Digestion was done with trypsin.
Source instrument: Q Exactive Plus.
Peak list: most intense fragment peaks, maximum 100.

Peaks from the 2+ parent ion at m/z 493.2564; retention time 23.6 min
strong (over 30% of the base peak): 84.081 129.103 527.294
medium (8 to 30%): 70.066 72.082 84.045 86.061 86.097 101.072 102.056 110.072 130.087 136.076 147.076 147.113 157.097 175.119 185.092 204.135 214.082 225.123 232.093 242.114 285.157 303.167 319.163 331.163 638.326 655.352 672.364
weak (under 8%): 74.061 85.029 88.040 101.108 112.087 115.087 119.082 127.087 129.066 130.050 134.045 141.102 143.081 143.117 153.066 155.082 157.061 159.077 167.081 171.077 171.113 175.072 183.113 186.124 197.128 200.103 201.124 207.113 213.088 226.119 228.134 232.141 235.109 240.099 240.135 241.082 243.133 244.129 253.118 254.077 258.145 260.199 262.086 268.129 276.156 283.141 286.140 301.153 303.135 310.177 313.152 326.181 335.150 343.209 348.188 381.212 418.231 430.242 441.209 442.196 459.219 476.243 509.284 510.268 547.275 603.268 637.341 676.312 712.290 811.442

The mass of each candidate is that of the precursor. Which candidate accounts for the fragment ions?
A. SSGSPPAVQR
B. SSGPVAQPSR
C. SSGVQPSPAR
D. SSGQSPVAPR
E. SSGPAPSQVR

Option C. b and y ion matches: 4 for A, 4 for B, 10 for C, 5 for D and 4 for E.

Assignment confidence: 0.99
Peak labels: 70.07 P immonium; 72.08 V immonium; 84.05 Q-NH3 immonium; 101.07 Q immonium; 112.09 R-NH3 immonium; 147.08 a2; 157.06 b2-H2O; 175.07 b2; 175.12 y1; 214.08 b3-H2O; 226.12 SGV-H2O internal; 232.09 b3; 244.13 SGV internal; 285.16 GVQ internal; 303.17 a4; 313.15 b4-H2O; 326.18 y3-NH3; 331.16 b4; 343.21 y3; 430.24 y4; 441.21 b5-H2O; 442.20 b5-NH3; 459.22 b5; 509.28 y5-H2O; 510.27 y5-NH3; 527.29 y5; 637.34 y6-H2O; 638.33 y6-NH3; 655.35 y6; 811.44 y8